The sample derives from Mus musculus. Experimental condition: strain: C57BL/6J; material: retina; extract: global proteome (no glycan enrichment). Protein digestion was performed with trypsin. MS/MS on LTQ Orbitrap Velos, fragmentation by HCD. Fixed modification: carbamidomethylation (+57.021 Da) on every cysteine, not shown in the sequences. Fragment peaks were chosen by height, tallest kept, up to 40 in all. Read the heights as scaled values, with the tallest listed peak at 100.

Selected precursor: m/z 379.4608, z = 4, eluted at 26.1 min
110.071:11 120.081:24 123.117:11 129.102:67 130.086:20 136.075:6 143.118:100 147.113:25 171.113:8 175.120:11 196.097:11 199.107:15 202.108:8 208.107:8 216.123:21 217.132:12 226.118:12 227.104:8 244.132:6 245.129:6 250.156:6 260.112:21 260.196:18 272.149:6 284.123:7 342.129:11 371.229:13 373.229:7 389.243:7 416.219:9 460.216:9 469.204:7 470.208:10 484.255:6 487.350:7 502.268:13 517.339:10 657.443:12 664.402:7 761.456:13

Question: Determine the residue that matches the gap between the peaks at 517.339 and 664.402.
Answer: The gap is 147.063, which matches phenylalanine (F), residue mass 147.068.

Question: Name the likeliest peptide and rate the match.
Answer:
* GIPEDKNPFKELK: 99%

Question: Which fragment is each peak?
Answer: imm F = 120.081 | y1-H2O = 129.102 | y1-NH3 = 130.086 | a2 = 143.118 | y1 = 147.113 | b2 = 171.113 | int PE-CO = 199.107 | int PF-CO = 217.132 | int PE = 227.104 | int PF = 245.129 | b3-H2O = 250.156 | y2 = 260.196 | int PED = 342.129 | y3-H2O = 371.229 | y3 = 389.243 | int PFKE = 502.268 | y4 = 517.339 | y5 = 664.402 | y6 = 761.456

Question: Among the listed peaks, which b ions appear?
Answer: b2.

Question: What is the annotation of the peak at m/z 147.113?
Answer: The peak at m/z 147.113 is the ion y1, which here means the last residue (K), charge 1+.

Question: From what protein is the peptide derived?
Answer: Guanine nucleotide-binding protein G(T) subunit gamma-T1 (Gngt1, Q61012), residues 56 to 68.